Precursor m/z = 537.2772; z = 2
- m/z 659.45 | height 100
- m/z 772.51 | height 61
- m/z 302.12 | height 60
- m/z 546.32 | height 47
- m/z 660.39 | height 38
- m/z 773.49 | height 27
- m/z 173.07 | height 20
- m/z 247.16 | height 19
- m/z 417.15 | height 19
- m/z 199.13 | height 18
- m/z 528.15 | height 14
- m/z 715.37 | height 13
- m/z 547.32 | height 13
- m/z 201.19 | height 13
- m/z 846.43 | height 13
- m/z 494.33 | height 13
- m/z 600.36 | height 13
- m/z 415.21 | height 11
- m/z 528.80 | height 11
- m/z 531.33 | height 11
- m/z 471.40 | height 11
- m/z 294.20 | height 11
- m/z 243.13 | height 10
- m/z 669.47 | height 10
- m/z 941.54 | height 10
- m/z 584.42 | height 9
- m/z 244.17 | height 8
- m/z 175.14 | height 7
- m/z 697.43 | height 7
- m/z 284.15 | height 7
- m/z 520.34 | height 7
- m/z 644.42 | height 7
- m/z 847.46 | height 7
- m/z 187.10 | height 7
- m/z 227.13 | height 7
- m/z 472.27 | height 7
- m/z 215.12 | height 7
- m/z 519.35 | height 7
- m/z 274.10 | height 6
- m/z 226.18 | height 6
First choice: DGEIIELER - 99%
Precursor mass error: -0.2 ppm
Cleavages seen: 6 of 8
Precursor neutral mass: 1072.540 Da
Ions assigned:
- m/z 659.45 | height 100 | id y5
- m/z 772.51 | height 61 | id y6
- m/z 302.12 | height 60 | id b3
- m/z 546.32 | height 47 | id y4
- m/z 660.39 | height 38 | id y5+i
- m/z 773.49 | height 27 | id y6+i
- m/z 173.07 | height 20 | id b2
- m/z 247.16 | height 19 | id ?
- m/z 417.15 | height 19 | id y3
- m/z 199.13 | height 18 | id ?
- m/z 528.15 | height 14 | id ?
- m/z 715.37 | height 13 | id ?
- m/z 547.32 | height 13 | id y4+i
- m/z 201.19 | height 13 | id ?
- m/z 846.43 | height 13 | id ?
- m/z 494.33 | height 13 | id ?
- m/z 600.36 | height 13 | id ?
- m/z 415.21 | height 11 | id b4
- m/z 528.80 | height 11 | id ?
- m/z 531.33 | height 11 | id ?
- m/z 471.40 | height 11 | id ?
- m/z 294.20 | height 11 | id ?
- m/z 243.13 | height 10 | id ?
- m/z 669.47 | height 10 | id ?
- m/z 941.54 | height 10 | id y8-17
- m/z 584.42 | height 9 | id ?
- m/z 244.17 | height 8 | id ?
- m/z 175.14 | height 7 | id y1
- m/z 697.43 | height 7 | id ?
- m/z 284.15 | height 7 | id b3-18
- m/z 520.34 | height 7 | id ?
- m/z 644.42 | height 7 | id ?
- m/z 847.46 | height 7 | id ?
- m/z 187.10 | height 7 | id ?
- m/z 227.13 | height 7 | id ?
- m/z 472.27 | height 7 | id ?
- m/z 215.12 | height 7 | id ?
- m/z 519.35 | height 7 | id ?
- m/z 274.10 | height 6 | id a3
- m/z 226.18 | height 6 | id ?

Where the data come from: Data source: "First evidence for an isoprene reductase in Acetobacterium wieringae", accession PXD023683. The sample: organism: enrichment culture (Acetobacterium wieringae and Comamonas sp.); material: cells; medium: H2/bicarbonate minimal medium; treatment: no isoprene; time: 10 days. Proteins were proteolysed with trypsin. The instrument was Orbitrap Fusion Lumos, and the fragmentation method was HCD. Fragments were measured at unit resolution, so match them within 0.5 m/z.